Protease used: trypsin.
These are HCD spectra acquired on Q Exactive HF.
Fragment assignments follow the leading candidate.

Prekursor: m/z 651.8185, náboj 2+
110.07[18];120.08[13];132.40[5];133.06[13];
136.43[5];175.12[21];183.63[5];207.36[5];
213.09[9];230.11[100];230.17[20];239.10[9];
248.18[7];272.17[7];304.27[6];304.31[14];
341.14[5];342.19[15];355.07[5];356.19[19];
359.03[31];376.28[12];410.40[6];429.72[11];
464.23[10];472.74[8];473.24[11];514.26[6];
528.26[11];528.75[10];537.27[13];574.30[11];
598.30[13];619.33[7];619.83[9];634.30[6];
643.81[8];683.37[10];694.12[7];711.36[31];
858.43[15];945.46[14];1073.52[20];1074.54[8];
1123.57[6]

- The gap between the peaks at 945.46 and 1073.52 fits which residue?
  Taking the difference yields 128.06, in agreement with glutamine (Q), residue mass 128.06.

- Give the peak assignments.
  y1	133.06
y2	230.11
b3	574.30
b4	711.36
b4 2+	356.19
b5	858.43
b5 2+	429.72
b6	945.46
b6 2+	473.24
b7	1073.52
b7 2+	537.27
y2-NH3	213.09
y3-NH3	341.14
b6-H2O 2+	464.23
b7-H2O 2+	528.26
b7-NH3 2+	528.75
a4	683.37
immonium H	110.07
immonium F	120.08
tag ion	230.17

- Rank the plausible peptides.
  [TMT6plex]-ENTHFSQPN - 0.99

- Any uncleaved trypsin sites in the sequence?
  There are none.

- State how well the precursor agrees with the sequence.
  Error in ppm: +1.6 (calculated m/z 651.8174).